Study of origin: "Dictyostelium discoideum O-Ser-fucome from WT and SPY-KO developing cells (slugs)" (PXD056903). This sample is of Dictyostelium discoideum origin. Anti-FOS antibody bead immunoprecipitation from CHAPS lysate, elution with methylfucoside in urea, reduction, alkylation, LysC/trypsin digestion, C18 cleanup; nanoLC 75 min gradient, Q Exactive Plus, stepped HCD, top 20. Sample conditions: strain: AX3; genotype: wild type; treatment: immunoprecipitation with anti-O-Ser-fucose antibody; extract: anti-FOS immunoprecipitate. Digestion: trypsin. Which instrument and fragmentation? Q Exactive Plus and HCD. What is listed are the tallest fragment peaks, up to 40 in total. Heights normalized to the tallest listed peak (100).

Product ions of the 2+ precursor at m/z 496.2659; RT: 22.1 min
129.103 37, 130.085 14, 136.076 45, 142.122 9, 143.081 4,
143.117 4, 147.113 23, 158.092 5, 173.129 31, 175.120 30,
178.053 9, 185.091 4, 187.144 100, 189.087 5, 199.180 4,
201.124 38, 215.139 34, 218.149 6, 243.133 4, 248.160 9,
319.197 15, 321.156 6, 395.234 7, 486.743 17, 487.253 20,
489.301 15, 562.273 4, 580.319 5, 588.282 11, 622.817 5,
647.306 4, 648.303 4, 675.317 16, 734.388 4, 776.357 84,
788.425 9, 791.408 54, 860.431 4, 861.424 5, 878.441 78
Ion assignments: 147.113 y1 +K, 248.160 y2 +T, 319.197 y3 +A, 489.301 y5 +GL, 734.388 y7 +NM, 791.408 y8 +G, 878.441 y9 +S, 201.124 b2 +IS, 129.103 y1-18, 130.085 y1-17, 860.431 y9-18, 173.129 a2
Peptide: ISGNMGLATK
Chance of being right: 99%
Theoretical neutral mass: 990.5168 Da; Matched intensity: 41%; Bond coverage: 7 of 9; Source protein: Peroxisomal multifunctional enzyme A (mfeA, Q9NKW1); Position in protein: 422-431; Observed mass: 990.517 Da; Order not fixed by the main ion series: N4-M5, G6-L7